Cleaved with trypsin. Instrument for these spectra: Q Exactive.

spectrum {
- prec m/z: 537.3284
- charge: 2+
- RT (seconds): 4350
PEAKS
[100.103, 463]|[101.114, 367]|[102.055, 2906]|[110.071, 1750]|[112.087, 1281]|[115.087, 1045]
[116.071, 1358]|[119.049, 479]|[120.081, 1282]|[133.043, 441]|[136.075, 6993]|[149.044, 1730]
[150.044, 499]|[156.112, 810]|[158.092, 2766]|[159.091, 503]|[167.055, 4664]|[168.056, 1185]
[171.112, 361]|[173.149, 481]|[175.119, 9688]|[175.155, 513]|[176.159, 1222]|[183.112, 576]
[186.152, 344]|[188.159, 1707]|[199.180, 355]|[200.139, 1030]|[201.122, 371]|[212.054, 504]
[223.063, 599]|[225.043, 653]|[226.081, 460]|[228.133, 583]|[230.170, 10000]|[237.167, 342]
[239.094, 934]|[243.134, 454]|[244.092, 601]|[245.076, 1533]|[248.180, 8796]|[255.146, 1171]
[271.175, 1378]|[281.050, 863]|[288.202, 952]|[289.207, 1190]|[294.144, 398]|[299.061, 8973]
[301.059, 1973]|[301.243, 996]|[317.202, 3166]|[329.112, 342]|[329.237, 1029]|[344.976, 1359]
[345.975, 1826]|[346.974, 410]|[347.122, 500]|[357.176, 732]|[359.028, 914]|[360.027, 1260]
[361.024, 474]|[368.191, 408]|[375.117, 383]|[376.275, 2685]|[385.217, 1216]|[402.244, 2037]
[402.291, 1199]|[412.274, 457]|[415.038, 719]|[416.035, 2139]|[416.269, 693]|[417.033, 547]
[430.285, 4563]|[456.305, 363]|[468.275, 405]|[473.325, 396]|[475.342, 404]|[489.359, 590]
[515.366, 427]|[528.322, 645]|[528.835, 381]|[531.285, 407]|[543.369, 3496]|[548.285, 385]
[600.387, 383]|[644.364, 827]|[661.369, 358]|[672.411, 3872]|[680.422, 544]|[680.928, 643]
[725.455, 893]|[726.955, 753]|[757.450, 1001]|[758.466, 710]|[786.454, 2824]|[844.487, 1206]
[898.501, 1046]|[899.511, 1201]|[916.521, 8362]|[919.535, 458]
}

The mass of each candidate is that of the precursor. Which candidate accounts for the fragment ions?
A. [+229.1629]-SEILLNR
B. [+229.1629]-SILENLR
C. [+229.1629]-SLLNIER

Candidate B.

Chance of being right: 99%
Peak labels:
| m/z | ion |
|---|---|
| 230.170 | intact tag |
| 175.119 | y1 |
| 430.285 | b2 |
| 672.411 | b4 |
| 543.369 | b3 |
| 317.202 | b1 |
| 102.055 | imm(E) |
| 786.454 | b5 |
| 158.092 | y1-NH3 |
| 402.244 | y3 |
| 271.175 | y2-NH3 |
| 112.087 | imm(R-NH3) |
| 385.217 | y3-NH3 |
| 402.291 | a2 |
| 289.207 | a1 |
| 757.450 | y6 |
| 288.202 | y2 |
| 357.176 | internal-LEN |
| 528.322 | precursor-H2O++ |
| 412.274 | b2-H2O |
| 531.285 | y4 |